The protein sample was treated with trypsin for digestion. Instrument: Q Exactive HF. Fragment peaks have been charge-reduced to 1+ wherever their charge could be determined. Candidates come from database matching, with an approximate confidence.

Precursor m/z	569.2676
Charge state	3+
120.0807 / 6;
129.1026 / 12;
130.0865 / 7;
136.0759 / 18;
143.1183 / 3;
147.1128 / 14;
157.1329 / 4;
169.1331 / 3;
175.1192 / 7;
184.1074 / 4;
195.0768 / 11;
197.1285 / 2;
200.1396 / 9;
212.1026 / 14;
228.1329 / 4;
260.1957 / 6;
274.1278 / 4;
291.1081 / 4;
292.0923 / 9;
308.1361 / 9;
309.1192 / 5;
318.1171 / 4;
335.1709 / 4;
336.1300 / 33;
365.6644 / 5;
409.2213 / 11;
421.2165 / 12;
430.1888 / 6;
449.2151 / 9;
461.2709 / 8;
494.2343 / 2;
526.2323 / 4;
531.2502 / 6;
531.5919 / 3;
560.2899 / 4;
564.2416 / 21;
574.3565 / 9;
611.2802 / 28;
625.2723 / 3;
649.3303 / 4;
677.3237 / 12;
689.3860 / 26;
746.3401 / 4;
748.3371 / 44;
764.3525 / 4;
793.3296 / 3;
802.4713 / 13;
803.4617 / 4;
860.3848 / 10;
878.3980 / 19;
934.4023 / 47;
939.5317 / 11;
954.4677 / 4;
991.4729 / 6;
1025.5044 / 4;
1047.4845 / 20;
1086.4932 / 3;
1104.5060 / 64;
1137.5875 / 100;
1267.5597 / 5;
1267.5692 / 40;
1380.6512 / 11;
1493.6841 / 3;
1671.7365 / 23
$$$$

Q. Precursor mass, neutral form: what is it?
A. The expression (m/z − 1.00728) × 3 evaluates to 1704.781 Da.

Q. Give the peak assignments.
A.
immonium F 120.0807
immonium Y 136.0759
y1 175.1192
a2 184.1074
b2-NH3 195.0768
internal NL-CO 200.1396
b2 212.1026
internal NL 228.1329
b3-H2O 308.1361
b3-NH3 309.1192
y6-H2O^2 365.6644
y3 409.2213
b4-H2O 421.2165
y7-H2O^2 430.1888
y5 611.2802
y6 748.3371
y8 934.4023
y9 1047.4845
y10-H2O 1086.4932
y10 1104.5060
y11 1267.5692
y12 1380.6512

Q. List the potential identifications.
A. NPNLYGLGEHSDSFR (99%)

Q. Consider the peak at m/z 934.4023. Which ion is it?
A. The signal at m/z 934.4023 corresponds to y8, namely the last 8 residues (GEHSDSFR), charge 1+.

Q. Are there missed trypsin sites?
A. Count: 0.